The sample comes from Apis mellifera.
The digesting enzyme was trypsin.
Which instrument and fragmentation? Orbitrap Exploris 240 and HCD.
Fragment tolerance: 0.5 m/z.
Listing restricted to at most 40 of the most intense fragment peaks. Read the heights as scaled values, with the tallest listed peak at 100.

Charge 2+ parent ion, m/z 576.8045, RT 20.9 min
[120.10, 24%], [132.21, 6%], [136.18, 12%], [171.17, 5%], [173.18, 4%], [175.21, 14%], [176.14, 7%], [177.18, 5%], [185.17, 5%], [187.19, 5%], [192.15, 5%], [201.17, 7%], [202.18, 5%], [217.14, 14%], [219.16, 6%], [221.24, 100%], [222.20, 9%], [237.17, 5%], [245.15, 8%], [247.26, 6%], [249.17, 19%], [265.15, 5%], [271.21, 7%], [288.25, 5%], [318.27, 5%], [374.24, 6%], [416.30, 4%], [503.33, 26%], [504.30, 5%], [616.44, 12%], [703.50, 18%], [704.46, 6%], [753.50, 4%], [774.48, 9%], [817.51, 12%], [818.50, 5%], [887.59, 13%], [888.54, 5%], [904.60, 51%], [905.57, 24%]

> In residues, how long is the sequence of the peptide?
Number of residues: 10.

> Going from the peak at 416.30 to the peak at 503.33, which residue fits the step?
They sit 87.03 apart, and that matches serine (S) (residue mass 87.03).

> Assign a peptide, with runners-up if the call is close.
TFSNSISQLR
Estimated probability: 0.99
Alternatives: -

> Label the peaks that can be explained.
imm. F 120.10, y1 175.21, a2 221.24, b2 249.17, y2-NH3 271.21, y2 288.25, b3-H2O 318.27, y3 416.30, y4 503.33, y4 iso1 504.30, y5 616.44, y6 703.50, y6 iso1 704.46, y7 817.51, y7 iso1 818.50, y8-NH3 887.59, y8-NH3 iso1 888.54, y8 904.60, y8 iso1 905.57

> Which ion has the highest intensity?
At m/z 221.24: a2, corresponding to the first 2 residues (TF), charge 1+, minus CO.

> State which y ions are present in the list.
y1, y2, y3, y4, y5, y6, y7 and y8.